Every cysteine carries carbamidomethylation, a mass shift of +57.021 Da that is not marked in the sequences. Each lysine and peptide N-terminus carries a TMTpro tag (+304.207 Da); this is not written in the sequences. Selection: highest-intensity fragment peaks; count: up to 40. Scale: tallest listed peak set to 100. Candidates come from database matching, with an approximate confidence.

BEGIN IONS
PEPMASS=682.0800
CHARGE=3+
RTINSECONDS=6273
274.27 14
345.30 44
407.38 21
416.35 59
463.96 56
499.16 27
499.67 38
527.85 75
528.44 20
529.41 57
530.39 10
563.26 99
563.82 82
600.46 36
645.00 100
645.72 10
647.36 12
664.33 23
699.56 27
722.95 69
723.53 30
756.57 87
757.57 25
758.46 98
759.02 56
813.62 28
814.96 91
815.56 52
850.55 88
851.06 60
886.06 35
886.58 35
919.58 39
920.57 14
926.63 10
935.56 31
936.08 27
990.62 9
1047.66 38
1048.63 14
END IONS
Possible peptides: {"GAPLLGIAGAYGVALAAVR": "99%"}
Mods: only the fixed ones
Error: +0.8 ppm
Matched intensity: 62%
Bond coverage: 12 of 18
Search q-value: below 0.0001
Source protein: Methylthioribose-1-phosphate isomerase (mtnA, A0A291Q9K0)
Peak annotations:
274.27	y2
345.30	y3
407.38	b6^2+
416.35	y4
527.85	b9^2+
529.41	y5
563.26	b10^2+
600.46	y6
645.00	y14^2+ or b11^2+
699.56	y7
722.95	b13^2+
756.57	y8 or b5
813.62	b6
814.96	b15^2+
850.55	b16^2+
886.06	b17^2+
919.58	y9
920.57	y9 13C
926.63	b7
935.56	b18^2+
990.62	y10
1047.66	y11
1048.63	y11 13C

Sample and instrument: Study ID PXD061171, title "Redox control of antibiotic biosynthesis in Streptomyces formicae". The biological source of the sample is Streptomyces formicae. Experimental condition: material: whole-cell biomass; medium: SFM agar; time: 5 days growth. Protease for the digest: trypsin. Which instrument and fragmentation? Orbitrap Eclipse and CID. Fragment m/z values are accurate only to about 0.5.